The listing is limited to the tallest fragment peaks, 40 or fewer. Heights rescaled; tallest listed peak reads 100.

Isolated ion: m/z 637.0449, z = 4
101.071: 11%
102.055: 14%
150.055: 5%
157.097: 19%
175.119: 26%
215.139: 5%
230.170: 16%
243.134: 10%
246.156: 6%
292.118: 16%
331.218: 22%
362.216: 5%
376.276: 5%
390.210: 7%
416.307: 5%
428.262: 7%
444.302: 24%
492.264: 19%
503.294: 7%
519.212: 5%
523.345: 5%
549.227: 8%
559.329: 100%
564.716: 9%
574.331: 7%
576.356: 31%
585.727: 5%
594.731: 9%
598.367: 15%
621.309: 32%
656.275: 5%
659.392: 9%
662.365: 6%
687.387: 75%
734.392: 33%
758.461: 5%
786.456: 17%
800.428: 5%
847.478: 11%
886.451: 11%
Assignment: [TMT6plex]-TLDQVLEDVDQC[Carbamidomethyl]C[Carbamidomethyl]QALSQR plus a calcium ion in place of two protons (+37.947 Da), site not determined
Est. probability: 90%
Explained peaks: 175.119: y1, 390.210: y3, 503.294: y4, 574.331: y5, 331.218: b1, 444.302: b2, 559.329: b3, 687.387: b4, 786.456: b5, 416.307: a2, 659.392: a4, 758.461: a5, 215.139: LE-CO internal, 243.134: LE internal, 101.071: immonium Q, 102.055: immonium E, 230.170: whole tag

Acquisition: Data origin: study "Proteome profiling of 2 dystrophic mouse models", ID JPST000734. The sample was sourced from Mus musculus. Experimental condition: strain: C57BL/6 background; material: tibialis anterior muscle; health: mixed: healthy and Duchenne muscular dystrophy models; time: 80 weeks of age; multiplexed genotypes: wild type, mdx, mdx52 (3 mice each); fraction: IEF fraction 07. The protease here was trypsin. Fragmentation: HCD; instrument: Q Exactive.